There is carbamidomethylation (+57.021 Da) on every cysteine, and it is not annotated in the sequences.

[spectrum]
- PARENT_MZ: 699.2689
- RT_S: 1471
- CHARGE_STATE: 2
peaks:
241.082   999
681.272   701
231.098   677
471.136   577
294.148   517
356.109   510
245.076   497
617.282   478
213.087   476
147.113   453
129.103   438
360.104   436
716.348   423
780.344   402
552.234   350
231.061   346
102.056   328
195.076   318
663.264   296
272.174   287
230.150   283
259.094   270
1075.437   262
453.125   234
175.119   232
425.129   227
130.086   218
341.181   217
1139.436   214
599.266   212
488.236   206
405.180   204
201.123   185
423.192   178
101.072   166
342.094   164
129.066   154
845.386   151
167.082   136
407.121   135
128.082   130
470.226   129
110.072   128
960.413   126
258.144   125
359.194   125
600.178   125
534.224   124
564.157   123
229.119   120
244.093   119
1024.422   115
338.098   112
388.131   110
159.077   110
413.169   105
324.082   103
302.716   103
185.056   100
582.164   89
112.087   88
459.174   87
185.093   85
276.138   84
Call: EEDDEVEEEM[Oxidation]K 99%
Modified residues: oxidation on M10
Error: +3.2 ppm
Organism: Caenorhabditis elegans
Assigned peaks:
y1	147.113
y2	294.148
y3	423.192
y4	552.234
y5	681.272
y6	780.344
y8	1024.422
y9	1139.436
b2	259.094
y1-H2O	129.103
y1-NH3	130.086
y2-CH4SO	230.150
y2-H2O	276.138
y3-CH4SO	359.194
y3-H2O	405.180
y4-CH4SO	488.236
y4-H2O	534.224
y5-CH4SO	617.282
y5-H2O	663.264
y6-CH4SO	716.348
y7-CH4SO	845.386
y8-CH4SO	960.413
y9-CH4SO	1075.437
b2-H2O	241.082
b3-H2O	356.109
b4-H2O	471.136
b5-H2O	600.178
a1	102.056
a2	231.098
internal-EV-CO	201.123
internal-EV	229.119
internal-DD	231.061
internal-ED	245.076
internal-EDD-H2O	342.094
internal-EDD	360.104
internal-DDEV	459.174

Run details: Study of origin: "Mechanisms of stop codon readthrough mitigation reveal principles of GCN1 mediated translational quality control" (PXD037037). The study's record names Caenorhabditis elegans and Homo sapiens. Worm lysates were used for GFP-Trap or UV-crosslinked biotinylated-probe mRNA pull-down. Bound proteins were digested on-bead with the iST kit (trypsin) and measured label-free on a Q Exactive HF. Proteins were subjected to digestion with trypsin. Instrument and fragmentation method: Q Exactive HF, HCD.